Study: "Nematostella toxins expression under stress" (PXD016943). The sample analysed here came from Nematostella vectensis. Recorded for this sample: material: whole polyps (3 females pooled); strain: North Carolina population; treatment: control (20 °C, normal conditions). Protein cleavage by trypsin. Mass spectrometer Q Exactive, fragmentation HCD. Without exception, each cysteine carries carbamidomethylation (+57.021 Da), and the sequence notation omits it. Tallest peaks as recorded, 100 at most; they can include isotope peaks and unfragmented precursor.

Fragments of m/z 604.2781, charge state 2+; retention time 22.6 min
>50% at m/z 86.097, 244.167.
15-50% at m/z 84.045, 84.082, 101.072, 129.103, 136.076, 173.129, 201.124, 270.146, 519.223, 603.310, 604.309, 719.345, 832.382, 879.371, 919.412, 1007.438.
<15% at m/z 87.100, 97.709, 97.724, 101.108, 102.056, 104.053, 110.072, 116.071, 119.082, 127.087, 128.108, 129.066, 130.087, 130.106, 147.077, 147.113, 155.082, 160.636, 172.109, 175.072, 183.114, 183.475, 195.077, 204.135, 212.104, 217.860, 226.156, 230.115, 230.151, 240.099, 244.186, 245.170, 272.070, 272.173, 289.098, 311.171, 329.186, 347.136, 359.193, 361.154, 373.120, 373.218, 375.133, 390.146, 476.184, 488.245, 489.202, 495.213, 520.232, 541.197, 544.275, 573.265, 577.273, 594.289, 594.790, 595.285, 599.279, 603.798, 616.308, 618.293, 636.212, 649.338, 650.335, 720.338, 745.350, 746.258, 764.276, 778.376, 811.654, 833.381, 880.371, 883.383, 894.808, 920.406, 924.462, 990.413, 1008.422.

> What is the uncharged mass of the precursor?
1206.542 Da, i.e. (m/z − 1.00728) × 2.

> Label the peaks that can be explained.
- y1, 147.11
- y2, 244.17
- y3, 359.19
- y4, 519.22
- y5, 618.29
- y6, 719.35
- y7, 879.37
- y8, 1007.44
- b2, 201.12
- b3, 329.19
- y1-H2O, 129.10
- y1-NH3, 130.09
- y2-H2O, 226.16
- y8-NH3, 990.41
- y8-H2O(2+), 495.21
- b2-H2O, 183.11
- b3-H2O, 311.17
- a2, 173.13
- internal CTV, 361.15
- internal CDP, 373.12
- internal VCD, 375.13
- internal TQC, 390.15
- internal TVCD, 476.18
- Imm-Q-NH3, 84.05
- Imm-K-NH3, 84.08
- Imm-Q, 101.07
- Imm-K, 101.11
- y1-H2O M+1, 130.11
- y2 M+1, 245.17
- y7 M+1, 880.37

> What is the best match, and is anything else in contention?
1) VTQCTVCDPK (near certain, 99%)

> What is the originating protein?
Purine nucleoside phosphorylase (NEMVEDRAFT_v1g120633, A7SJJ1), residues 232 to 241.

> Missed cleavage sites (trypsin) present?
It has none.

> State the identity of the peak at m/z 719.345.
m/z 719.345 represents y6, namely the last 6 residues (TVCDPK), charge 1+.

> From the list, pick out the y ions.
y1, y2, y3, y4, y5, y6, y7 and y8.